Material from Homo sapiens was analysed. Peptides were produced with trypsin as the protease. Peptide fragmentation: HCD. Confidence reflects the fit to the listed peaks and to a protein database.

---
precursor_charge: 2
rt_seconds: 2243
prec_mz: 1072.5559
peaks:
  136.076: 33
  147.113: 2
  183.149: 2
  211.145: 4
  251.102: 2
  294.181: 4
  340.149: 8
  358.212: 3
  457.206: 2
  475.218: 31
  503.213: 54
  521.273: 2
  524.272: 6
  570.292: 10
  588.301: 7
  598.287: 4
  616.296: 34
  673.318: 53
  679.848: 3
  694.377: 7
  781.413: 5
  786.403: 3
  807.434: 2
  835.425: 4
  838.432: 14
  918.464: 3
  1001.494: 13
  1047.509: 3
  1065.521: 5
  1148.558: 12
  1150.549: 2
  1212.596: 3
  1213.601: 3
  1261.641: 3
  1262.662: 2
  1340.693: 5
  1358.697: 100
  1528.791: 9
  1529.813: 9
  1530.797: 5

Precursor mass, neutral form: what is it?
In daltons, 2143.097, from (m/z − 1.00728) × 2.

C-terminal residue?
The residue is lysine (K).

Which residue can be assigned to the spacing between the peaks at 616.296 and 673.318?
Peak-to-peak difference 57.022; matches glycine (G), residue mass 57.021.

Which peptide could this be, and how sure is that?
(-17.03)-QLDYLGIPLFYGSGLTEFK 0.99

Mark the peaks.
{"y12": 1358.697, "b4": 503.213, "b6": 673.318, "b5": 616.296, "Imm-Y": 136.076, "a4": 475.218, "y8": 838.432, "y9": 1001.494, "y10": 1148.558, "y14": 1528.791, "b3": 340.149, "y6": 694.377, "a5": 588.301, "y4": 524.272, "y7": 781.413, "y12-H2O": 1340.693, "int. IP": 211.145, "y2": 294.181, "b5-H2O": 598.287, "y12++": 679.848, "b7": 786.403, "int. PLF": 358.212, "y11": 1261.641, "int. IP-CO": 183.149, "y1": 147.113, "int. PLFY": 521.273}